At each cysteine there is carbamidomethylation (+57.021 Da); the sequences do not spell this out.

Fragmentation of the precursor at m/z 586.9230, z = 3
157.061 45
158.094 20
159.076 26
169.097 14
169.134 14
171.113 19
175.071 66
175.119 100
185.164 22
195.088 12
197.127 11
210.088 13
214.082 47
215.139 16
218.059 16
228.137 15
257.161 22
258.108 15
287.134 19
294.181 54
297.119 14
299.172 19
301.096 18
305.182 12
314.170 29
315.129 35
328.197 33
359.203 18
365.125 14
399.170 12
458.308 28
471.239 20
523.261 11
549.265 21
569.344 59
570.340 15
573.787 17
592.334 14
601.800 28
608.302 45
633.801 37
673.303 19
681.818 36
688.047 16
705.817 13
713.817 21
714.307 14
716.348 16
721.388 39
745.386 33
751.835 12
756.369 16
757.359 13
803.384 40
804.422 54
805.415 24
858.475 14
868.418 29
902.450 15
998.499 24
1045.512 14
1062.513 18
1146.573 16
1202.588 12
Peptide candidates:
* SSGTCGFGHM[Oxidation]LGEQFK [confident, 99%]
Calculated monoisotopic mass: 1757.7501 Da; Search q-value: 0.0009; Taxon: Cupriavidus metallidurans; Order not shown by the fragments: G3-T4, G6-F7, G8-H9, G12-Q14, F15-K16
Marked peaks:
| m/z | ion |
|---|---|
| 157.061 | b2-H2O |
| 175.071 | b2 |
| 214.082 | b3-H2O |
| 294.181 | y2 |
| 315.129 | b4-H2O |
| 365.125 | internal-CGF |
| 601.800 | y11-CH4SO(2+) |
| 608.302 | y5 |
| 633.801 | y11(2+) |
| 681.818 | y12-CH4SO(2+) |
| 713.817 | y12(2+) |
| 721.388 | y6 |
| 804.422 | y7-CH4SO |
| 868.418 | y7 |
| 998.499 | y9-CH4SO |
| 1062.513 | y9 |
| 1202.588 | y11-CH4SO |

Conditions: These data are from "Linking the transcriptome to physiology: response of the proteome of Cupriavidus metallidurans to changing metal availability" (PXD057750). Sample origin: Cupriavidus metallidurans CH34. Recorded for this sample: medium: Tris-buffered mineral salt medium with sodium gluconate. Digestion: trypsin. Run on Orbitrap Exploris 480, fragmented with HCD.